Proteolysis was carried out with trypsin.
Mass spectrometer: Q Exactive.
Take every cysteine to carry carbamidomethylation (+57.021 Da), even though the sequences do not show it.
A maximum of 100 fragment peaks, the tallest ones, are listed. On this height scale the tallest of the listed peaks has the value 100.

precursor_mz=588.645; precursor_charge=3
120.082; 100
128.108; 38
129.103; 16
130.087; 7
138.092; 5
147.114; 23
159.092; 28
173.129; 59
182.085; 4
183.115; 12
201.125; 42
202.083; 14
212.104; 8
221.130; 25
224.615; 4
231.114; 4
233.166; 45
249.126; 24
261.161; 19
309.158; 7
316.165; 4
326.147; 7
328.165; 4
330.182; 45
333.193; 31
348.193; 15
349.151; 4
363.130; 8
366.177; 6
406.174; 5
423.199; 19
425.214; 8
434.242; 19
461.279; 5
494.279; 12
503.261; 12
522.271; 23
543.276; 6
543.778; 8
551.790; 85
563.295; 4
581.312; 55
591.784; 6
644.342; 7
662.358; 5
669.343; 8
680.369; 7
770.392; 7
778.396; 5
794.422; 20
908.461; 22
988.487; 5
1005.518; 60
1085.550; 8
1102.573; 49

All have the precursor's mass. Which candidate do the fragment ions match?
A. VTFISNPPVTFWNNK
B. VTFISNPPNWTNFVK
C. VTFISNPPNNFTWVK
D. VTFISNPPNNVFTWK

The answer is D. The matched b and y ions number 10 for A, 11 for B, 12 for C and 15 for D.

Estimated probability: 0.99
Labelled peaks: 120.082 F immonium, 551.790 y9++, 1005.518 y8+, 173.129 a2+, 581.312 y4+, 1102.573 y9+, 233.166 int. FI-CO, 330.182 b3-H2O+, 201.125 b2+, 333.193 y2+, 159.092 W immonium, 221.130 int. TF-CO, 249.126 int. TF, 522.271 int. PPNNV, 147.114 y1+, 908.461 y7+, 794.422 y6+, 261.161 int. FI, 423.199 int. NPPN, 434.242 y3+, 129.103 y1-H2O+, 348.193 b3+, 202.083 int. SN, 183.115 b2-H2O+, 503.261 y8++, 425.214 int. PNNV, 669.343 int. PPNNVF, 212.104 int. NP, 1085.550 y9-NH3+, 309.158 int. NPP, 326.147 int. PNN, 680.369 y5+, 644.342 b6-H2O+, 130.087 y1-NH3+, 543.276 y9-NH3++, 988.487 y8-NH3+, 662.358 b6+, 461.279 b4+, 231.114 int. TF-H2O, 316.165 y2-NH3+, 563.295 y4-H2O+, 328.165 int. NNV